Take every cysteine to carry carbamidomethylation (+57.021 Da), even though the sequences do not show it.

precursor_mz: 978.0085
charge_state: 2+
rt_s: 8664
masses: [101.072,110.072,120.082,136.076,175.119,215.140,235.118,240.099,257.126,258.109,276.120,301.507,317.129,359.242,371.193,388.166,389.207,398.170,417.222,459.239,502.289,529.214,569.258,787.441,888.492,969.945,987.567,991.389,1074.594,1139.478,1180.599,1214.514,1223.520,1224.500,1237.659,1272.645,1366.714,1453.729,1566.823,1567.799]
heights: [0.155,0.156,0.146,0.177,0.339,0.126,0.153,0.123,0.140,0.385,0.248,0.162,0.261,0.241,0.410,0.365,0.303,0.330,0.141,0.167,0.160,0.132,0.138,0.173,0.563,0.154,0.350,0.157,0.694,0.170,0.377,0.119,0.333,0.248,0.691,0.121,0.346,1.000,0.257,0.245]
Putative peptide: SSTLLSEYSVTNNSIALR
How sure: firm, 99%
Mods: none
Calculated mass: 1954.0007 Da
Precursor error: +0.9 ppm
Matched intensity: 59%
Backbone bonds with an ion: 11 of 17
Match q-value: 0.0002
Organism: Gallus gallus
Cleavage: one end was not made by the enzyme
Order not fixed by the main ion series: S1-T3, N12-I15, A16-L17
What each peak is:
m/z 136.076: immonium Y
m/z 175.119: y1
m/z 215.140: internal TL
m/z 258.109: b3-18
m/z 276.120: b3
m/z 359.242: y3
m/z 371.193: b4-18
m/z 389.207: b4
m/z 502.289: b5
m/z 787.441: y7
m/z 888.492: y8
m/z 987.567: y9
m/z 1074.594: y10
m/z 1237.659: y11
m/z 1366.714: y12
m/z 1453.729: y13
m/z 1566.823: y14

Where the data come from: Sample conditions: organism: Gallus gallus; fraction: high-pH fraction 7. Cleaved with trypsin. The instrument in this experiment was Q Exactive; ions were fragmented by HCD.